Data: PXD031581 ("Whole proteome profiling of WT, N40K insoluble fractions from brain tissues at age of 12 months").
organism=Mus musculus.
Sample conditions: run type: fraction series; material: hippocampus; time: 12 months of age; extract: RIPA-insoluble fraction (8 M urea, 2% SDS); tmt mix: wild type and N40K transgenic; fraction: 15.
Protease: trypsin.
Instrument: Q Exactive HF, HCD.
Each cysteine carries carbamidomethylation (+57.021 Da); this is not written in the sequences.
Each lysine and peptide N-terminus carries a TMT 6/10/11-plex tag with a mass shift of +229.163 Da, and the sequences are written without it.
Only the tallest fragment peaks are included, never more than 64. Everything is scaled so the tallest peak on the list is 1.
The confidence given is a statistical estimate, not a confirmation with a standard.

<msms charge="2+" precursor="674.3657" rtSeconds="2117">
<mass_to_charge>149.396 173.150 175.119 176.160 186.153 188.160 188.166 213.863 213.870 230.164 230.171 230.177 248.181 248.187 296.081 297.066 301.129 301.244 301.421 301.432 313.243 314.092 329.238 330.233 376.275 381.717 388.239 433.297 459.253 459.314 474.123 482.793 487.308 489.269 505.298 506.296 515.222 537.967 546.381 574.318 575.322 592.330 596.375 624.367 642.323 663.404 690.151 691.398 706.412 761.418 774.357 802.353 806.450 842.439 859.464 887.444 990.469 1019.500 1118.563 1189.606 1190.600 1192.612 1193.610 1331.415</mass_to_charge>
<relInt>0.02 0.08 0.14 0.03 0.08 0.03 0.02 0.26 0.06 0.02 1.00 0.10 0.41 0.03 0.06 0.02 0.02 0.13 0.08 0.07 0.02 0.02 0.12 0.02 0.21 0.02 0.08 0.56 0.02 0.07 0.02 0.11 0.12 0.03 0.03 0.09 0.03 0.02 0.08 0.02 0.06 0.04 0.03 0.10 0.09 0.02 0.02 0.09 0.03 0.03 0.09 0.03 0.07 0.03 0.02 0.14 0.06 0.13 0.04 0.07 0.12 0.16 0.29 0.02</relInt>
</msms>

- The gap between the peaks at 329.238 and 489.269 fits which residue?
  They sit 160.031 apart, and that matches cysteine (C) with carbamidomethylation (residue mass 160.031).

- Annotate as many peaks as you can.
  - 376.275: y1 +K
- 433.297: y2 +G
- 546.381: y3 +L
- 706.412: y4 +C
- 859.464: y5 +H[Oxidation]
- 1019.500: y6 +C
- 329.238: b1 +V
- 489.269: b2 +C
- 642.323: b3 +H[Oxidation]
- 802.353: b4 +C
- 842.439: y5-NH3
- 301.244: a1
- 774.357: a4
- 474.123: internal CH[Oxidation]C
- 230.171: intact tag

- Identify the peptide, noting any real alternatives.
  VCH[Oxidation]CLGK 0.90